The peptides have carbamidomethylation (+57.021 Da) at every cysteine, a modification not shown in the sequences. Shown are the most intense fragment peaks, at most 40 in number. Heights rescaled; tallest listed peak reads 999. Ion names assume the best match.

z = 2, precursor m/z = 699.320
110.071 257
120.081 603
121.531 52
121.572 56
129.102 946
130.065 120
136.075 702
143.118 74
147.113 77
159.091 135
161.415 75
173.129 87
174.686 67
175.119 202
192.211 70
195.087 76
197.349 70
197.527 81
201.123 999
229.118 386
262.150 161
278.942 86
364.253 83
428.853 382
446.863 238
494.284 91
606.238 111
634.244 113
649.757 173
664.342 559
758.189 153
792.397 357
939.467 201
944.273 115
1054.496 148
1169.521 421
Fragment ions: 175.119 y1 +R | 262.150 y2 +S | 664.342 y5 +SW(ox)L | 792.397 y6 +Q | 939.467 y7 +F | 1054.496 y8 +D | 1169.521 y9 +D | 229.118 b2 +DL | 606.238 b5 +DDF | 201.123 a2 | 120.081 imm F | 159.091 imm W
Possible sequences:
1) DLDDFQSW(ox)LSR (70%)
Observed mass: 1396.625 Da

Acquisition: Biological source: Homo sapiens. Recorded for this sample: strain: Jurkat T cells with Raji B cells; material: cell lysate; extract: Strep-Tactin affinity purification of PD-1 complexes. Protease used: trypsin. Note that the instrument was Orbitrap Fusion Lumos. Charge deconvolution was applied to those fragments whose charge was readable.